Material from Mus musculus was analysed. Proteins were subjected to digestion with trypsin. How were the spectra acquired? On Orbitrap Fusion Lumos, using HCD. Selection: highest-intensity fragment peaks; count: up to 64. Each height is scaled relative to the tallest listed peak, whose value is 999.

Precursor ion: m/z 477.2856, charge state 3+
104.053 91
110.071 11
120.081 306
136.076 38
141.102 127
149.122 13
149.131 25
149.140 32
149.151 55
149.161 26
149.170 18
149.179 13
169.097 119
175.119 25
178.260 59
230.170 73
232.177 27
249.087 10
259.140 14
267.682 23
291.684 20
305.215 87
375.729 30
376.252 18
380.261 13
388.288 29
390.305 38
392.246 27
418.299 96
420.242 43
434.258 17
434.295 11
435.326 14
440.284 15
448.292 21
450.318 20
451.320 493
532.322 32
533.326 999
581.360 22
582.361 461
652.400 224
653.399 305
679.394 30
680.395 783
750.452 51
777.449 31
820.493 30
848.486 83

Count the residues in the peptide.
Number of residues: 7.

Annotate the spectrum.
y1 +K[+304.2071] 451.320
y2 +M 582.361
y2 2+ 291.684
y3 +A 653.399
y4 +P 750.452
y4 2+ 375.729
b1 +[+304.2071]-L 418.299
b2 +D 533.326
b3 +F 680.395
b4 +P 777.449
b5 +A 848.486
y1-NH3 434.295
a1 390.305
a3 652.400
a5 820.493
internal-PA-CO 141.102
internal-PA 169.097
imm. M 104.053
imm. F 120.081
cleaved tag 305.215

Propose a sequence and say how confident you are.
[+304.2071]-LDFPAMK[+304.2071]
ID confidence: secure, 99%
Alternatives: -

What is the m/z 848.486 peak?
The peak at m/z 848.486 is b5: the first 5 residues (LDFPA), charge 1+.